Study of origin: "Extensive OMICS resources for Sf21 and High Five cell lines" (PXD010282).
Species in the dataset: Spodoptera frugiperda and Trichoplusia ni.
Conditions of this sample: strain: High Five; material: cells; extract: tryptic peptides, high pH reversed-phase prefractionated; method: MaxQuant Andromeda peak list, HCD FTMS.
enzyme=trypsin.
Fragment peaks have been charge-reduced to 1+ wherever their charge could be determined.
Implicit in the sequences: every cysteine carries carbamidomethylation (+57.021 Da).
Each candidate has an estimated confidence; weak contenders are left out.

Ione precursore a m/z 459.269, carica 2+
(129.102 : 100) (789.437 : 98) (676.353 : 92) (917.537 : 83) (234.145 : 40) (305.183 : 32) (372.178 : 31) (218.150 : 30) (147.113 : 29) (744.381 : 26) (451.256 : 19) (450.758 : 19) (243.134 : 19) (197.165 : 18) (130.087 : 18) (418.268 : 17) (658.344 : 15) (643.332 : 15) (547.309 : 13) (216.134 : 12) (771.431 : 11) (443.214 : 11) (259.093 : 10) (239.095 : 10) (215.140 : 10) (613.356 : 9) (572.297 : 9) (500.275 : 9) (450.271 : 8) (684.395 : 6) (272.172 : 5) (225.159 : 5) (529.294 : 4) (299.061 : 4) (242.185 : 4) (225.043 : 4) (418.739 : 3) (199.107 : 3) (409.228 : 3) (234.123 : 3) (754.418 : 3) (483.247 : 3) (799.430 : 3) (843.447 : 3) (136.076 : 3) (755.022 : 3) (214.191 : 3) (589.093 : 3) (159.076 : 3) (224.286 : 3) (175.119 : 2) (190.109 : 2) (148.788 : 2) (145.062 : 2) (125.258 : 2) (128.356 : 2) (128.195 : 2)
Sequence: KLEEIASK - confident, 99%
Chemical formula: C40H72N10O14
Calculated mass: 916.5229 Da
Intensity explained: 80%
Cleavages seen: 7 of 7
Measured neutral mass: 916.523 Da
Stretches of unproven order: none
Peaks accounted for: y1 (147.113); y2 (234.145); y3 (305.183); y4 (418.268); y5 (547.309); y6 (676.353); y7 (789.437); b2 (242.185); b4 (500.275); b5 (613.356); b6 (684.395); b7 (771.431); y1-H2O (129.102); y1-NH3 (130.087); y2-H2O (216.134); y5-H2O (529.294); y6-H2O (658.344); b2-NH3 (225.159); b4-NH3 (483.247); a2 (214.191); precursor-NH3(2+) (450.758); precursor (917.537); int. AS (159.076); int. LE-CO (215.140); int. LE (243.134); int. EE (259.093); int. LEE (372.178); int. EEIA (443.214); precursor-NH3(2+)+i (451.256)